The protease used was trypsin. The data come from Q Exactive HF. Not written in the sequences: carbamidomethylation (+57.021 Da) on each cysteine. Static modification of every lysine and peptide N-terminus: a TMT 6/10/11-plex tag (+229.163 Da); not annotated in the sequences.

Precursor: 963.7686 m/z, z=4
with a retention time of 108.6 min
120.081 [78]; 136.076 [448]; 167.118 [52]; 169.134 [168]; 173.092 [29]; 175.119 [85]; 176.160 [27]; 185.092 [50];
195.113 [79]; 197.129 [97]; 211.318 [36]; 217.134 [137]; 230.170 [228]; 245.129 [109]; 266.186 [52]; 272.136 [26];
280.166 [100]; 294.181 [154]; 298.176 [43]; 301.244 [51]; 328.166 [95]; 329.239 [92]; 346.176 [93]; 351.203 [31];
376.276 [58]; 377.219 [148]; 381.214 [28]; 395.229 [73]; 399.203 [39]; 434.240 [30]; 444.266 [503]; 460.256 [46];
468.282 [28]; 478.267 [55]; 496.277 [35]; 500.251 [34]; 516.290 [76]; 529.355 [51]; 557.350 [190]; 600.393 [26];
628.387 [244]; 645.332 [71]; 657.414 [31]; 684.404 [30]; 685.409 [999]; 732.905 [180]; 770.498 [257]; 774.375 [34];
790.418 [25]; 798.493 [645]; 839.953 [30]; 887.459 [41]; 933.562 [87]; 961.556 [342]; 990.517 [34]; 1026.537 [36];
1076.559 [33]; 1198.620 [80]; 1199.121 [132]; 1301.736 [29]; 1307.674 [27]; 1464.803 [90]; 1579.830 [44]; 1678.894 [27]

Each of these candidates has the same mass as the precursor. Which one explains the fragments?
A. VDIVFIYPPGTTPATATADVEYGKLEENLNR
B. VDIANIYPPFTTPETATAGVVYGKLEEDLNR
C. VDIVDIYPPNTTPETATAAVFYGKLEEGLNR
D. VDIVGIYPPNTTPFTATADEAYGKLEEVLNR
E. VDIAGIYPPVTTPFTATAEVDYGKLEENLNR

E, that is, VDIAGIYPPVTTPFTATAEVDYGKLEENLNR. Number of matched b and y ions: 13 for A, 5 for B, 5 for C, 4 for D and 22 for E.

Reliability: secure
Marked peaks:
685.409,b5
798.493,b6
444.266,b2
136.076,Y immonium
961.556,b7
770.498,a6
628.387,b4
230.170,tag ion
557.350,b3
732.905,y10++
169.134,int(PV-CO)
294.181,int(PPV)
217.134,int(PF-CO)
1199.121,y19++ isotope
245.129,int(PF)
280.166,int(PVT-H2O)
197.129,int(PV)
328.166,int(TPF-H2O)
346.176,int(TPF)
329.239,b1
1464.803,y10
933.562,a7
175.119,y1
1198.620,y19++
195.113,int(PP)
120.081,F immonium
516.290,y4
395.229,int(PPVT)
645.332,y5
167.118,int(PP-CO)
529.355,a3
301.244,a1
1579.830,y11
298.176,int(PVT)
887.459,y7
496.277,int(PPVTT)
774.375,y6
990.517,y15++
1076.559,y17++
657.414,a5
839.953,y12++
1301.736,y9
173.092,int(TA)
1678.894,y12
272.136,y2-NH3
600.393,a4
790.418,y11++